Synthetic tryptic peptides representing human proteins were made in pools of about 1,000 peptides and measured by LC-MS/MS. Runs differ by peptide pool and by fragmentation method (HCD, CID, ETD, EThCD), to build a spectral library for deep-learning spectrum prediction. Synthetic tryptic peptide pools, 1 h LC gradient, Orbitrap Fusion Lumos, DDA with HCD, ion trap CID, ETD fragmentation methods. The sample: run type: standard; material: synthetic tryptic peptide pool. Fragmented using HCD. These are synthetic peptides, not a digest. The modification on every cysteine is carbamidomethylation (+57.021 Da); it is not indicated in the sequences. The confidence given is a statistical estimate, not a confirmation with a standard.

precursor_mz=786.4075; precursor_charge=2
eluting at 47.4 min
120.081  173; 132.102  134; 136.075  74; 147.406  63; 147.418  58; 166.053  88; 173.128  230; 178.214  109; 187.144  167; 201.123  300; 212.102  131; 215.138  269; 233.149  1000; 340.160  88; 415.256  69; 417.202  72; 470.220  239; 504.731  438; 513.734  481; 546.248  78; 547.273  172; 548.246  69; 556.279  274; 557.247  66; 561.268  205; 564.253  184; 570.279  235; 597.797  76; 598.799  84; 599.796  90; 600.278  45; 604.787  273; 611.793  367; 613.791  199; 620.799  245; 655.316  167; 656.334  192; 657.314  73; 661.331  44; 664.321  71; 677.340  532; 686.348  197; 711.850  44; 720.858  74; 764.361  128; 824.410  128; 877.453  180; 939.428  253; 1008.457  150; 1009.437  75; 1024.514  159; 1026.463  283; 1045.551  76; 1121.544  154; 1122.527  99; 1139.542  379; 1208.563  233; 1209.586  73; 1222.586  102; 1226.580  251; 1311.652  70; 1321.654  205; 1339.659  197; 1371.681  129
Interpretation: LSPNQSHLFDSLTL - 0.99
Modifications: none
Chemical formula: C70H110N18O23
Explained intensity: 58%
Bonds covered: 8 of 13
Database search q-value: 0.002
Measured neutral mass: 1570.800 Da
Specificity: one end was not made by the enzyme
Peak annotations:
120.081  173 (imm F); 132.102  134 (y1); 136.075  74 (?); 147.406  63 (?); 147.418  58 (?); 166.053  88 (?); 173.128  230 (a2); 178.214  109 (?); 187.144  167 (?); 201.123  300 (b2); 212.102  131 (int(PN)); 215.138  269 (y2-H2O); 233.149  1000 (y2); 340.160  88 (int(PNQ)); 415.256  69 (y4-H2O); 417.202  72 (int(DSLT)); 470.220  239 (?); 504.731  438 (?); 513.734  481 (?); 546.248  78 (?); 547.273  172 (?); 548.246  69 (?); 556.279  274 (?); 557.247  66 (?); 561.268  205 (b10-H2O++); 564.253  184 (int(PNQSH)); 570.279  235 (b10++); 597.797  76 (?); 598.799  84 (?); 599.796  90 (?); 600.278  45 (?); 604.787  273 (b11-H2O++); 611.793  367 (?); 613.791  199 (b11++); 620.799  245 (?); 655.316  167 (?); 656.334  192 (?); 657.314  73 (?); 661.331  44 (b12-H2O++); 664.321  71 (?); 677.340  532 (y6-H2O); 686.348  197 (y12++); 711.850  44 (b13-H2O++); 720.858  74 (b13++); 764.361  128 (b7); 824.410  128 (?); 877.453  180 (b8); 939.428  253 (?); 1008.457  150 (?); 1009.437  75 (?); 1024.514  159 (b9); 1026.463  283 (?); 1045.551  76 (?); 1121.544  154 (b10-H2O); 1122.527  99 (b10-NH3); 1139.542  379 (b10); 1208.563  233 (b11-H2O); 1209.586  73 (b11-H2O 13C); 1222.586  102 (?); 1226.580  251 (b11); 1311.652  70 (a12); 1321.654  205 (b12-H2O); 1339.659  197 (b12); 1371.681  129 (y12)